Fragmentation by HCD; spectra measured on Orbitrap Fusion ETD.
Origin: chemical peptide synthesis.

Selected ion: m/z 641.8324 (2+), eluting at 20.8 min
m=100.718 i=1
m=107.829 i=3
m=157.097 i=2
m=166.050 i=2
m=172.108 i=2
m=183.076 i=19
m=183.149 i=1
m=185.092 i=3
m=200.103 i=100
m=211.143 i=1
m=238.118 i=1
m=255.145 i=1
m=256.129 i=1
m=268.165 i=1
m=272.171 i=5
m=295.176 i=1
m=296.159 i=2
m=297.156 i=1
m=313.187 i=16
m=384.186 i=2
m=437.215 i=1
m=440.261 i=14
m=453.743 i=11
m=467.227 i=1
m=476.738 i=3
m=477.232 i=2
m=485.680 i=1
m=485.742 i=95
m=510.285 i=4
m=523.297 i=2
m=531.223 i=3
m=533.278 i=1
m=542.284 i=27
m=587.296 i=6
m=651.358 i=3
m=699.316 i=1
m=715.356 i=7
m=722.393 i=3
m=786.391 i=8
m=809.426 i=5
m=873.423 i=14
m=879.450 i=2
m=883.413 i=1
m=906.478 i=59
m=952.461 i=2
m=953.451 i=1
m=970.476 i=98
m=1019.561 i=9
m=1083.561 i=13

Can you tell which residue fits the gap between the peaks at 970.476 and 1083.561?
The spacing comes out at 113.085. That corresponds to leucine or isoleucine (L/I), residue mass 113.084.

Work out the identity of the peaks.
272.171 is y2 +PR; 440.261 is y4 +PA; 587.296 is y5 +M(ox); 715.356 is y6 +Q; 786.391 is y7 +A; 873.423 is y8 +S; 437.215 is y8++; 970.476 is y9 +P; 485.742 is y9++; 1083.561 is y10 +L; 542.284 is y10++; 200.103 is b2 +AQ; 313.187 is b3 +L; 255.145 is y2-NH3; 523.297 is y5-CH4SO; 651.358 is y6-CH4SO; 722.393 is y7-CH4SO; 809.426 is y8-CH4SO; 906.478 is y9-CH4SO; 952.461 is y9-H2O; 953.451 is y9-NH3; 453.743 is y9-CH4SO++; 476.738 is y9-H2O++; 477.232 is y9-NH3++; 1019.561 is y10-CH4SO; 510.285 is y10-CH4SO++; 533.278 is y10-H2O++; 183.076 is b2-NH3; 295.176 is b3-H2O; 296.159 is b3-NH3; 172.108 is a2; 157.097 is int PS-CO; 183.149 is int LP-CO; 185.092 is int PS; 211.143 is int LP; 238.118 is int PSA-H2O; 256.129 is int PSA; 384.186 is int PSAQ; 531.223 is int PSAQM(ox)

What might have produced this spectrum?
AQLPSAQM(ox)PAPR - 0.99